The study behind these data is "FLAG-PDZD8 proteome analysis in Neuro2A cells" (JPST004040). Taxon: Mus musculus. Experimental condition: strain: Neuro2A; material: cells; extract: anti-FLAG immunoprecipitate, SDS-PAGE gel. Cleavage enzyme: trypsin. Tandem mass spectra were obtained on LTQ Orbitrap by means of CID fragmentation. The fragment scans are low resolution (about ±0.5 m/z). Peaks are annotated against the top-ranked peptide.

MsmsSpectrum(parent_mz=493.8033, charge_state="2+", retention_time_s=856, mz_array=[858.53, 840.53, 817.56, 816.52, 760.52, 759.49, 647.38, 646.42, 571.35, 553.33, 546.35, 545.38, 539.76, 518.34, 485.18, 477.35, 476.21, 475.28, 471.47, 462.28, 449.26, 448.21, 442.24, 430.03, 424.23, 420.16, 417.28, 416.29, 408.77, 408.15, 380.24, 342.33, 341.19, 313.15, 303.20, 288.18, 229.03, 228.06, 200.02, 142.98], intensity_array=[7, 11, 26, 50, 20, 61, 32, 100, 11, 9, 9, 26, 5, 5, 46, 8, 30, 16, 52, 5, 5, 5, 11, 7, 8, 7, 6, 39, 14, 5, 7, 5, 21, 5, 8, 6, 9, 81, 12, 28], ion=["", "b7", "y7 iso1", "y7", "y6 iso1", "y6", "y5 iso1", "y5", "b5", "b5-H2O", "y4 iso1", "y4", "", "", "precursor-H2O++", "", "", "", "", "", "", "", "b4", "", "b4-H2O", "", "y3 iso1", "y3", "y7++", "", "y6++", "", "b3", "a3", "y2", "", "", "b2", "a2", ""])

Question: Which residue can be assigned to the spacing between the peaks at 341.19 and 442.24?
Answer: Gap: 101.05 | Match: threonine (T) | Residue mass: 101.05

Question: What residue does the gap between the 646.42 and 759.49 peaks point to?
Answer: The gap is 113.07, which matches leucine or isoleucine (L/I), residue mass 113.08.

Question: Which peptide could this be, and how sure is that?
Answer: [Carbamidomethyl]-LGLTEIRK [0.90]